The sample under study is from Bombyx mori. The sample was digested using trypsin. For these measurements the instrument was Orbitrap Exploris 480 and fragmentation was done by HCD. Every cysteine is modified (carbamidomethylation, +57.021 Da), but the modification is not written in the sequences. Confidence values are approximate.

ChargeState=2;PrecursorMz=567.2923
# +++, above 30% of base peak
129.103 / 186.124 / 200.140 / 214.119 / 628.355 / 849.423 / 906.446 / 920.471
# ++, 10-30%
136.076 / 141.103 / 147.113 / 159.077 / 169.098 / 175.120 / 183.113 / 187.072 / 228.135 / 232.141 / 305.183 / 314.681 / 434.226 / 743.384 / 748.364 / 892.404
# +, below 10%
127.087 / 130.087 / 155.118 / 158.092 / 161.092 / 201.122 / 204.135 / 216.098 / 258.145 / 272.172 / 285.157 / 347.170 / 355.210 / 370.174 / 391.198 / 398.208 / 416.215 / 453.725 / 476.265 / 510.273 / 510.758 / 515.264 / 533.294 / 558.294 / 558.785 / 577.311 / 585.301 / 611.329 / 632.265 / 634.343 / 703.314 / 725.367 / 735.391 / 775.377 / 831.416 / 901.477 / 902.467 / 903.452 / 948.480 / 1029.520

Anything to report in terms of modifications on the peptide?
No, nothing to report.

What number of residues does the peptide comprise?
11 residues.

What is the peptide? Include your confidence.
  NVANTTVETGK	99%

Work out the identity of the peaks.
mz,ion
147.113,y1 +K
204.135,y2 +G
305.183,y3 +T
434.226,y4 +E
533.294,y5 +V
634.343,y6 +T
735.391,y7 +T
920.471,y9 +AN
510.273,y10++ +V
214.119,b2 +NV
285.157,b3 +A
129.103,y1-H2O
130.087,y1-NH3
416.215,y4-H2O
258.145,y5-H2O++
831.416,y8-H2O
902.467,y9-H2O
903.452,y9-NH3
186.124,a2
558.294,precursor-H2O++
558.785,precursor-NH3++
Likely interfering peptide: DAVTYTEHAK (2+, m/z 567.77): b2 187.072, y3 355.210, y5 585.301, y6 748.364, y8 948.480